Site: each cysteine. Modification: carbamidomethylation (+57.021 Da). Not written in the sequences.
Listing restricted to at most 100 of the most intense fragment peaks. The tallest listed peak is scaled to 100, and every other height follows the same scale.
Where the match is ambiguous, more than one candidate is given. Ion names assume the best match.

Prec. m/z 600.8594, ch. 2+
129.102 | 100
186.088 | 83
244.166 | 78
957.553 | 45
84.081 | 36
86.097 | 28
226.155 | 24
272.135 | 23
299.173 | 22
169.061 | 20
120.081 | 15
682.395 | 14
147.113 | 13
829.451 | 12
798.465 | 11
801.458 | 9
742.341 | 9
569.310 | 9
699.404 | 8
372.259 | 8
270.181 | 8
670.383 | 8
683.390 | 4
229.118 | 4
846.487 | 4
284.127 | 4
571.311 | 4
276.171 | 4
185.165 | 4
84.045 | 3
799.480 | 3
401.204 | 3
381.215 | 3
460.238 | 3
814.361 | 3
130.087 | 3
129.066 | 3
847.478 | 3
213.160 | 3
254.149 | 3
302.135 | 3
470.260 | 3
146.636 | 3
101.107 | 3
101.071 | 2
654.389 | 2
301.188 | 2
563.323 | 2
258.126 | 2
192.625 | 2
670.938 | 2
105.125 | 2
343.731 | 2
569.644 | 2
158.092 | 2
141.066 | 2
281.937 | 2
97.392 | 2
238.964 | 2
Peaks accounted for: 147.113 is y_1 +K, 244.166 is y_2 +P, 372.259 is y_3 +K, 272.135 is b_2 +RD, 569.310 is b_5 +PSI, 682.395 is b_6 +I, 829.451 is b_7 +F, 957.553 is b_8 +K, 129.102 is y_1-H2O, 130.087 is y_1-NH3, 226.155 is y_2-H2O, 801.458 is a_7, 84.081 is Imm-K-NH3, 86.097 is Imm-L/I, 101.107 is Imm-K, 120.081 is Imm-F
Top candidate: RDPSIIFKPK, probability 99%
Mods: none
Formula: C56H93N15O14
Calculated mass: 1199.7026 Da
Precursor error: +1.3 ppm
Intensity explained: 61%
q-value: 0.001

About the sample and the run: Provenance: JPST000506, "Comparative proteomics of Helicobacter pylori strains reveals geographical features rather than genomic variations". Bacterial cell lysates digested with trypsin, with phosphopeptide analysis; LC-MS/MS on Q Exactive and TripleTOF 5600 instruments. Sample conditions: organism: Helicobacter pylori. Digested with trypsin.